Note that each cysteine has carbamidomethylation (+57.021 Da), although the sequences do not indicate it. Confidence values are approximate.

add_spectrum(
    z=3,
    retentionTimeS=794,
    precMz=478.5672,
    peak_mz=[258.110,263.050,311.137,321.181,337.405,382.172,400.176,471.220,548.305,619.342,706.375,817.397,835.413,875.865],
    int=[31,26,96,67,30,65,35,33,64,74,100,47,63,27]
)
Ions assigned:
| m/z | ion |
|---|---|
| 321.181 | y3 |
| 548.305 | y5 |
| 619.342 | y6 |
| 706.375 | y7 |
| 835.413 | y8 |
| 258.110 | b2 |
| 400.176 | b4 |
| 471.220 | b5 |
| 817.397 | y8-H2O |
| 311.137 | b3-H2O |
| 382.172 | b4-H2O |
Possible identities:
1) EQAAAQESANLSSK (very strong)
Modifications: none
Error: +0.3 ppm
Bonds covered: 8 of 13
Order taken from the database: E1-Q2, N10-L11, S12-K14

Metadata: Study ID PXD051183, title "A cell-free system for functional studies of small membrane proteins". Material from Escherichia coli was analysed. Sample details: extract: anti-FLAG magnetic bead pull-down. The proteins were cleaved with trypsin. The mass spectrometer was Orbitrap Exploris 480.